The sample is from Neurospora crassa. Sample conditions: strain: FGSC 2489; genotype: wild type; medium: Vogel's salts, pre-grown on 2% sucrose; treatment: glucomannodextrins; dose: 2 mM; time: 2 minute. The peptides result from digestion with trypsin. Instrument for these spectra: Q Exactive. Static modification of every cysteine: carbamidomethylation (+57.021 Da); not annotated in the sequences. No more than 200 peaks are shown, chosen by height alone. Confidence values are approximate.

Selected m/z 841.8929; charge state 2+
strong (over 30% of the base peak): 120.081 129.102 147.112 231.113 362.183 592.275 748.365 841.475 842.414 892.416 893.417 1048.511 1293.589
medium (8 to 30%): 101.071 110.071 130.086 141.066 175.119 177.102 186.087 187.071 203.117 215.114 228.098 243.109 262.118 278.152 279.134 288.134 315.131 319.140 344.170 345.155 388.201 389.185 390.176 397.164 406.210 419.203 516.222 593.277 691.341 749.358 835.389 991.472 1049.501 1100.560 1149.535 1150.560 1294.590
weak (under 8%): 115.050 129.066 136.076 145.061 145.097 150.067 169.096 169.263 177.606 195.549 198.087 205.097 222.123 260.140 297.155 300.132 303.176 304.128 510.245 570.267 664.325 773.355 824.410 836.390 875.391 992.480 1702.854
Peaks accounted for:
  147.112 y1
  278.152 y2
  406.210 y3
  592.275 y5
  691.341 y6
  748.365 y7
  835.389 y8
  892.416 y9
  991.472 y10
  1048.511 y11
  1149.535 y12
  1293.589 y14
  749.358 y16^2+
  129.066 b2
  186.087 b3
  243.109 b4
  390.176 b5
  129.102 y1-18
  130.086 y1-17
  260.140 y2-18
  388.201 y3-18
  389.185 y3-17
  875.391 y9-17
  516.222 b7-18
  773.355 b10-18
  101.071 a2
  215.114 a4
  362.183 a5
  115.050 internal GG
  145.061 internal GS
  177.102 internal GF-28
  187.071 internal GE
  205.097 internal GF
  262.118 internal GGF
  315.131 internal GEQ
  319.140 internal GGFG
  120.081 Imm-F
  593.277 y5 M+1
  836.390 y8 M+1
  893.417 y9 M+1
  992.480 y10 M+1
  1294.590 y14 M+1
First choice: GAGGFGSTGVGSGVGEQMK
Confidence in the match: 99%
Formula: C69H111N21O26S
Monoisotopic mass: 1681.7730 Da
Precursor mass error: -1.0 ppm
Share of listed intensity explained: 64%
Bond coverage: 15 of 18
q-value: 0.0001
Protein match: Deoxyuridine 5'-triphosphate nucleotidohydrolase (dut-1, Q6MVL2)
Protein positions: 146-164
Taxon: Neurospora crassa
Measured neutral mass: 1681.771 Da
Order not shown by the fragments: G1-A2, G6-S7, G15-E16